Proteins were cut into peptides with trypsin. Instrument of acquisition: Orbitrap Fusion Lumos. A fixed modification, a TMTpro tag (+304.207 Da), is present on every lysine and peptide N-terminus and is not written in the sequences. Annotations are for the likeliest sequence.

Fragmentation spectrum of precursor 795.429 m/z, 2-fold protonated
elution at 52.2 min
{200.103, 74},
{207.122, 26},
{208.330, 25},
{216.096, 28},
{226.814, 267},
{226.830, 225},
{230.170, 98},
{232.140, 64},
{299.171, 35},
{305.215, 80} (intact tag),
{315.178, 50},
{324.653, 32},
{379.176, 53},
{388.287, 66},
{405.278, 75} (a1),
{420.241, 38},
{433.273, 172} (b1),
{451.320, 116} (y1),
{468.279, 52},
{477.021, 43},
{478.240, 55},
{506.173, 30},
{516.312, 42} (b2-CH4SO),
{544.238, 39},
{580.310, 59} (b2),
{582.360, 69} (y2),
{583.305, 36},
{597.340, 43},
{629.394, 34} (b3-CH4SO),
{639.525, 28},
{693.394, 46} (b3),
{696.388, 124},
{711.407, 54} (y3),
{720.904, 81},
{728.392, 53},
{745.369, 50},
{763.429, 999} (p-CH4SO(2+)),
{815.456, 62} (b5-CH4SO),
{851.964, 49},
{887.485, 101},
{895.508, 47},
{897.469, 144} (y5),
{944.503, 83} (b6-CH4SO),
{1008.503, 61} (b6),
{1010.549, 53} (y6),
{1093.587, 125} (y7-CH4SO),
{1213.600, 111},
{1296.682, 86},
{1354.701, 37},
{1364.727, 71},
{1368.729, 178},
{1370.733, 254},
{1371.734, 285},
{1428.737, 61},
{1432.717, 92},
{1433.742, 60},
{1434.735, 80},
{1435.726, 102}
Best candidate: QM(ox)LGEEMK (confidence 99%)
Chemical formula: C55[13C]14H118N12[15N]4O21S2
Calculated monoisotopic mass: 1588.8450 Da
Explained intensity: 41%
Cleavages seen: 6 of 7
Residues the ladder does not order: G4-E5